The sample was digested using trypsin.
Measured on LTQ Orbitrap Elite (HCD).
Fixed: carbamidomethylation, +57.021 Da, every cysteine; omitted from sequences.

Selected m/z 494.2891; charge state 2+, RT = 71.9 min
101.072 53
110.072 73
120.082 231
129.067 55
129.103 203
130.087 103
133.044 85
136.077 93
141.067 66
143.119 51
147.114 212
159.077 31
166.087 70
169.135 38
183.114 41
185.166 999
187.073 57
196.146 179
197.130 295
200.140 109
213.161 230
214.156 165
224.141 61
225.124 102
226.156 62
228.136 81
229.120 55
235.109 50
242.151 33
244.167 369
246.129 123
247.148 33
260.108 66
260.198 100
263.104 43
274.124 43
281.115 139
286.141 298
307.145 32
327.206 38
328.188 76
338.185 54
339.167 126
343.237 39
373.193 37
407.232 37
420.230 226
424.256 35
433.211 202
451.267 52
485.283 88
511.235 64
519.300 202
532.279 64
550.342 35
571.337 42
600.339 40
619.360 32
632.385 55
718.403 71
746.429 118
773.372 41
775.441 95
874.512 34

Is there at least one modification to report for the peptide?
No.

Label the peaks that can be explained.
y1 +K 147.11, y2 +L 260.20, y3 +C 420.23, y4 +V 519.30, y5 +I 632.39, y6 +N 746.43, b2 +QL 242.15, y1-H2O 129.10, y1-NH3 130.09, b2-H2O 224.14, b2-NH3 225.12, b3-H2O 338.19, b3-NH3 339.17, b4-H2O 451.27, b5-H2O 550.34, a1 101.07, a2 214.16, prec-H2O++ 485.28, NIV internal 327.21, IVC internal 373.19, imm C(cam) 133.04

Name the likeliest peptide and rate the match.
QLNIVCLK
How sure: secure, 99%
Runners-up: n/a
Probable co-eluting peptide: IVDAVFVPK, charge 2, m/z 494.30; its peaks: b2 213.16, y2 244.17, b3 328.19, y3 343.24, y7 775.44, y8 874.51